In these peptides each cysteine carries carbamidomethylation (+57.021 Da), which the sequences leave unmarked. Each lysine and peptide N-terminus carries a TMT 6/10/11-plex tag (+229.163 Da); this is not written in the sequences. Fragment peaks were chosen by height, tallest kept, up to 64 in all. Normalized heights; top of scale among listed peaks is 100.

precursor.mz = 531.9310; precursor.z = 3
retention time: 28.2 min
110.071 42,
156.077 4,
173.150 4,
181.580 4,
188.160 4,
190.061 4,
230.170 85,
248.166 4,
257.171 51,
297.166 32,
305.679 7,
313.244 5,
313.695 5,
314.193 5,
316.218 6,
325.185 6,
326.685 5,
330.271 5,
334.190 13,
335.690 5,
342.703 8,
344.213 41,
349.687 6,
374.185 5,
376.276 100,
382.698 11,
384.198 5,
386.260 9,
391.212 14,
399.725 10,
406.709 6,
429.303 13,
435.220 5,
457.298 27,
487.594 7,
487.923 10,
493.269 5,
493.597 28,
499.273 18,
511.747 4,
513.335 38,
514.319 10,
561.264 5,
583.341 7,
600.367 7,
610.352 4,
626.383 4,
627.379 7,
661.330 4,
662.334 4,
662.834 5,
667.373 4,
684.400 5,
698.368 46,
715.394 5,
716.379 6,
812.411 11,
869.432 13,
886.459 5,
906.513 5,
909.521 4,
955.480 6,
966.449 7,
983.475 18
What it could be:
- NLGS(+79.97)DNGNHK, probability 99%
Modifications: phosphorylation on S4
Monoisotopic mass: 1592.7714 Da
Precursor error: -0.1 ppm
Explained intensity: 70%
Bonds covered: 8 of 9
Organism: Plasmodium falciparum
Measured neutral mass: 1592.771 Da
Order not shown by the fragments: S4-D5
Identified fragments:
110.071 42 H immonium,
156.077 4 n/a,
173.150 4 n/a,
181.580 4 n/a,
188.160 4 n/a,
190.061 4 n/a,
230.170 85 intact tag,
248.166 4 n/a,
257.171 51 y_2++,
297.166 32 n/a,
305.679 7 y_3-NH3++,
313.244 5 n/a,
313.695 5 n/a,
314.193 5 y_3++,
316.218 6 a_1,
325.185 6 n/a,
326.685 5 n/a,
330.271 5 n/a,
334.190 13 y_4-NH3++,
335.690 5 n/a,
342.703 8 y_4++,
344.213 41 b_1,
349.687 6 n/a,
374.185 5 n/a,
376.276 100 y_1,
382.698 11 n/a,
384.198 5 n/a,
386.260 9 n/a,
391.212 14 y_5-NH3++,
399.725 10 y_5++,
406.709 6 n/a,
429.303 13 a_2,
435.220 5 n/a,
457.298 27 b_2,
487.594 7 n/a,
487.923 10 n/a,
493.269 5 n/a,
493.597 28 n/a,
499.273 18 prec-H3PO4+++,
511.747 4 n/a,
513.335 38 y_2,
514.319 10 b_3,
561.264 5 n/a,
583.341 7 b_4-H3PO4,
600.367 7 n/a,
610.352 4 y_3-NH3,
626.383 4 n/a,
627.379 7 y_3,
661.330 4 n/a,
662.334 4 n/a,
662.834 5 n/a,
667.373 4 y_4-NH3,
684.400 5 y_4,
698.368 46 b_5-H3PO4,
715.394 5 n/a,
716.379 6 n/a,
812.411 11 b_6-H3PO4,
869.432 13 b_7-H3PO4,
886.459 5 n/a,
906.513 5 n/a,
909.521 4 n/a,
955.480 6 n/a,
966.449 7 n/a,
983.475 18 b_8-H3PO4

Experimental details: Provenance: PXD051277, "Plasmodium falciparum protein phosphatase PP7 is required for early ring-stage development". This sample is of Plasmodium falciparum 3D7 origin. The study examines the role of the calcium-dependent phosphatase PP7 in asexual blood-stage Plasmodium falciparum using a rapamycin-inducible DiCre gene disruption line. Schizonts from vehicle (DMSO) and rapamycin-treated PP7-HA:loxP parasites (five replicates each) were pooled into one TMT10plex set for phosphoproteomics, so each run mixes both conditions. Proteolytic enzyme: trypsin. The spectra come from Orbitrap Eclipse, and fragmentation was by HCD.